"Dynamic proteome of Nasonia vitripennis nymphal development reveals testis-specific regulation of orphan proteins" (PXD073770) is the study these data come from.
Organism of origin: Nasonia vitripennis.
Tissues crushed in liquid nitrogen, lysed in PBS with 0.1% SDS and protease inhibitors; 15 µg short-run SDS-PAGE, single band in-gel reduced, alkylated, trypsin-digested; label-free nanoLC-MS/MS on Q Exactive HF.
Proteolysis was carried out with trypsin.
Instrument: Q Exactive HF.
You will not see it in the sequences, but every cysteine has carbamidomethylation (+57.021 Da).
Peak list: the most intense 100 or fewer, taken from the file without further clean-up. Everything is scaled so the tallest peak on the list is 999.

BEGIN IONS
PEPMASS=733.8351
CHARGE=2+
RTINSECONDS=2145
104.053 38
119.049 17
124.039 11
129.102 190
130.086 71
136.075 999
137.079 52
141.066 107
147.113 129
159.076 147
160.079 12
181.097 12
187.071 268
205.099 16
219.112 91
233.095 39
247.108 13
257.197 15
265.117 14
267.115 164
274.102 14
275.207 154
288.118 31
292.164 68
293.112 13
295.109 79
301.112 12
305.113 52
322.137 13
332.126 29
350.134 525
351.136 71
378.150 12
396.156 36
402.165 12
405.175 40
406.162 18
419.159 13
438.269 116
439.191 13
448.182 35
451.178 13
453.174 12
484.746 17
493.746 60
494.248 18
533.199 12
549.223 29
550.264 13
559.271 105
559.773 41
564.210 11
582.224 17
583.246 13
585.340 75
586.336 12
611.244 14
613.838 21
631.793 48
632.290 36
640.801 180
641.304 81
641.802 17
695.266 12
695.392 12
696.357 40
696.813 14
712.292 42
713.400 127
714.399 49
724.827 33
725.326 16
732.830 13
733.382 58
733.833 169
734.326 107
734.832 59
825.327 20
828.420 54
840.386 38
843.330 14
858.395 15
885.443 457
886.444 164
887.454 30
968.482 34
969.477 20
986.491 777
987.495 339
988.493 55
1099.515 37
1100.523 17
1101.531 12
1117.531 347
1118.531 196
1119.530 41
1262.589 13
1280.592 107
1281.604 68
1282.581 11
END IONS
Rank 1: GEYMTGDQFYKK, 99%
Mods: none
Molecular formula: C66H95N15O21S
Precursor error: +0.6 ppm
Share of listed intensity explained: 88%
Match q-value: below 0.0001
Precursor neutral mass: 1465.656 Da
Order not shown by the fragments: G1-E2
Peak assignments:
M immonium 104.053
y1-H2O 129.102
y1-NH3 130.086
Y immonium 136.075
Y immonium isotope 137.079
y1 147.113
a2 159.076
a2 isotope 160.079
b2 187.071
internal-MT-CO 205.099
internal-MT 233.095
y2-H2O 257.197
internal-EY-CO 265.117
internal-YM-CO 267.115
internal-TGD 274.102
y2 275.207
internal-YK 292.164
internal-EY 293.112
internal-YM 295.109
internal-GDQ 301.112
a3 322.137
b3-H2O 332.126
b3 350.134
b3 isotope 351.136
internal-YMT-H2O 378.150
internal-YMT 396.156
y3 438.269
internal-GDQF 448.182
y8-H2O++ 484.746
y8++ 493.746
y8++ isotope 494.248
y9-H2O++ 550.264
y9++ 559.271
y9++ isotope 559.773
b5-H2O 564.210
b5 582.224
y4 585.340
y10-H2O++ 631.793
y10-H2O++ isotope 632.290
y10++ 640.801
y10++ isotope 641.304
y10++ 2nd isotope 641.802
y11-NH3++ 696.813
y5 713.400
y5 isotope 714.399
precursor-H2O++ 724.827
precursor-H2O++ isotope 725.326
precursor++ 733.833
y6 828.420
y7 885.443
y7 isotope 886.444
y7 2nd isotope 887.454
y8-H2O 968.482
y8-H2O isotope 969.477
y8 986.491
y8 isotope 987.495
y8 2nd isotope 988.493
y9-H2O 1099.515
y9-H2O isotope 1100.523
y9-H2O 2nd isotope 1101.531
y9 1117.531
y9 isotope 1118.531
y9 2nd isotope 1119.530
y10-H2O 1262.589
y10 1280.592
y10 isotope 1281.604